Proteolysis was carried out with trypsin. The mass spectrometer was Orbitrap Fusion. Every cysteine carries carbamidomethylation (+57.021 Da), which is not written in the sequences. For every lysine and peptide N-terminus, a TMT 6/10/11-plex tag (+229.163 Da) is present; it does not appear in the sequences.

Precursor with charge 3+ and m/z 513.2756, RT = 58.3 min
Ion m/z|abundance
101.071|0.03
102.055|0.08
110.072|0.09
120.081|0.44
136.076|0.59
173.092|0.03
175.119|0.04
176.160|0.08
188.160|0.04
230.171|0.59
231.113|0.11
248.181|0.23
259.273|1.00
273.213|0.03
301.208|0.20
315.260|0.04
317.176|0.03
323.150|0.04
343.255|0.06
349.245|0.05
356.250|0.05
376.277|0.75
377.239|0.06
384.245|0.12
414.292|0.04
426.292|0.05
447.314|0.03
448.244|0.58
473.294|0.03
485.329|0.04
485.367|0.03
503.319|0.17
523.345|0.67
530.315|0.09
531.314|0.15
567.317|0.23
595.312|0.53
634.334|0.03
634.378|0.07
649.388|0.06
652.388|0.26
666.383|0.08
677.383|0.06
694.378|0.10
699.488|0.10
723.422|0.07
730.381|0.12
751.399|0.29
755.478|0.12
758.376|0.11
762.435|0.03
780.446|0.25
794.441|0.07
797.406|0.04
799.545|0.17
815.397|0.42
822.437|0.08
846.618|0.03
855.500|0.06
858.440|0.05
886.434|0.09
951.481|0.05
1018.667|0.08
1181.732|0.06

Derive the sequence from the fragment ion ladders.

Given a precursor m/z of 513.2756 and a charge of 3+, the neutral mass equals 1536.805 Da.

The y series goes from the C-terminus, and its starting value is water plus a proton (19.018):
y1 376.277: +357.259 = K(+229.16)
y2 523.345: +147.068 = F
y3 652.388: +129.043 = E
y4 723.422: +71.034 = A
y5 780.446: +57.024 = G
MH+ minus the last y ion: 757.37 = an unread stretch

The b ladder begins at 1.007 (a proton) and is read from the N-terminus:
b1 301.208: +300.201 = A with the terminal +229.16
b2 448.244: +147.036 = M(+15.99)
b3 595.312: +147.068 = F
b4 758.376: +163.064 = Y
b5 815.397: +57.021 = G
b6 886.434: +71.037 = A
Going from the last b ion to the whole peptide (MH+ minus water): 633.37 = an unread stretch

Matched to AM[Oxidation]FYGAEFK, 1536.805 Da calc.

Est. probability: 99%
Identified fragments: y1 at 376.277, y2 at 523.345, intact tag at 230.171, immonium Y at 136.076, b2 at 448.244, b3 at 595.312, immonium F at 120.081, b5 at 815.397, b5-CH4SO at 751.399, y3 at 652.388, y5 at 780.446, a3 at 567.317, b1 at 301.208, b3-CH4SO at 531.314, a4 at 730.381, b2-CH4SO at 384.245, b4 at 758.376, b4-CH4SO at 694.378, b6 at 886.434, b6-CH4SO at 822.437, immonium E at 102.055, y3-H2O at 634.378, y4 at 723.422, b7-CH4SO at 951.481, a6 at 858.440, a1 at 273.213, y5-H2O at 762.435